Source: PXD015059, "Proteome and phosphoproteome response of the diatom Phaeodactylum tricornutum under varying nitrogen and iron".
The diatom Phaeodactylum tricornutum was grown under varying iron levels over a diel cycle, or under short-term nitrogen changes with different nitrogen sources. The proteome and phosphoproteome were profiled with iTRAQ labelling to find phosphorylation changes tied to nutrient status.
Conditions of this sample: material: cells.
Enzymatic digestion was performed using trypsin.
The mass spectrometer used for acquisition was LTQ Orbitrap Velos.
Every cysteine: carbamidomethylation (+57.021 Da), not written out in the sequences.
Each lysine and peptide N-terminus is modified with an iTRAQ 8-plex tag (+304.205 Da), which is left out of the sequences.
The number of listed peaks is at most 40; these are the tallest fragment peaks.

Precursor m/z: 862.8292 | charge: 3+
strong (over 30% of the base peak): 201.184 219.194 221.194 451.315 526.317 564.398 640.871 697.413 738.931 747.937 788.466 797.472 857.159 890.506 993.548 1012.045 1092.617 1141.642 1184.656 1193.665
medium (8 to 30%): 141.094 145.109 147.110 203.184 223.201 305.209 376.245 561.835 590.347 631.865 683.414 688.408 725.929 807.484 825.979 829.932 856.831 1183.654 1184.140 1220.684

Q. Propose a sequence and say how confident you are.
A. ANKEAGTITVGENEIK
Assignment confidence: firm, 99%
Not ruled out: none

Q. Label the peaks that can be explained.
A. cleaved tag 305.21 | b1 376.25 | y1 451.32 | b4++ 526.32 | b5++ 561.84 | y2 564.40 | b6++ 590.35 | b7-H2O++ 631.87 | b7++ 640.87 | b8-H2O++ 688.41 | b8++ 697.41 | b9-H2O++ 738.93 | b9++ 747.94 | b10-H2O++ 788.47 | b10++ 797.47 | y4 807.48 | b11++ 825.98 | p-H2O+++ 856.83 | p-NH3+++ 857.16 | b12++ 890.51 | y6 993.55 | b14++ 1012.05 | y7 1092.62 | y8 1193.67

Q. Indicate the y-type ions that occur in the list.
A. y1, y2, y4, y6, y7 and y8.

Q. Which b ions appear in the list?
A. b1, b4, b5, b6, b7, b8, b9, b10, b11, b12 and b14.